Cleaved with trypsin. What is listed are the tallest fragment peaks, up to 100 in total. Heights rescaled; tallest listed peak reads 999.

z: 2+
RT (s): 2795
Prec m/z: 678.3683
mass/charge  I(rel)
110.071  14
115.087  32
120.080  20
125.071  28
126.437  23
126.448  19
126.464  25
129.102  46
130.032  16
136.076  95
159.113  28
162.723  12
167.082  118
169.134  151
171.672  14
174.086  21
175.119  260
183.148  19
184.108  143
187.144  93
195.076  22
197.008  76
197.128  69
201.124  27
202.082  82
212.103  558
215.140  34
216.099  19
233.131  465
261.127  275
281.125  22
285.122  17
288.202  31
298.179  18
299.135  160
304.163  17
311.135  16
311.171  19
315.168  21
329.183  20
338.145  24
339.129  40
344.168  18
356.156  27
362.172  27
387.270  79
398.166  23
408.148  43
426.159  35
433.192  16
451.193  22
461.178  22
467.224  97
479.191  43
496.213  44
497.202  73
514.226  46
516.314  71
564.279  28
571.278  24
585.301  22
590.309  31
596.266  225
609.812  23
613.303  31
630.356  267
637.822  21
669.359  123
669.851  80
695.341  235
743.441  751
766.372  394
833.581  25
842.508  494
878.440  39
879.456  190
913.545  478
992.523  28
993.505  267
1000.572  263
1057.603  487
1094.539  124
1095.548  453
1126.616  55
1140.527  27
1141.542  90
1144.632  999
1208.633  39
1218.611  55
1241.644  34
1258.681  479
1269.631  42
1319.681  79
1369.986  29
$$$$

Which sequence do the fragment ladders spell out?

For the precursor at m/z 678.3683 in charge state 2+, the neutral mass is 1354.722 Da.

Series: y; read from: C-terminus; start: water plus a proton (19.018):
y1 175.119: +156.101 = R
y2 288.202: +113.083 = L/I
y3 387.270: +99.068 = V
y4 516.314: +129.044 = E
y5 630.356: +114.042 = N
y6 743.441: +113.085 = L/I
y7 842.508: +99.067 = V
y8 913.545: +71.037 = A
y9 1000.572: +87.027 = S
y10 1057.603: +57.031 = G
y11 1144.632: +87.029 = S
y12 1258.681: +114.049 = N
Delta mass, final y ion to intact peptide (MH+): 97.05 = P

b ions, from the N-terminus, starting at a proton (1.007):
b2 212.103: +211.096 = a gap that fits N + P (order open)
b3 299.135: +87.032 = S
b4 356.156: +57.021 = G
b6 514.226: +158.070 = a gap that fits A + S, or G + T (order open)

Spectrum assigned to PNSGSAVLNEVIR (calc. 1354.720 Da). Telling L from I takes more than these masses.

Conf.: high
Assignments: int(NS-CO) = 174.086; y1 = 175.119; a2 = 184.108; b2-NH3 = 195.076; int(NS) = 202.082; b2 = 212.103; int(GSA) = 216.099; b3-H2O = 281.125; y2 = 288.202; b3 = 299.135; int(GSAV) = 315.168; b4-H2O = 338.145; b4-NH3 = 339.129; b4 = 356.156; y3 = 387.270; b5-NH3 = 426.159; b6-H2O = 496.213; b6-NH3 = 497.202; b6 = 514.226; y4 = 516.314; b7-NH3 = 596.266; y5 = 630.356; parent-H2O^2+ = 669.359; parent-NH3^2+ = 669.851; y6 = 743.441; y7 = 842.508; y8 = 913.545; y9 = 1000.572; y10 = 1057.603; y11-H2O = 1126.616; y11 = 1144.632; y12-NH3 = 1241.644; y12 = 1258.681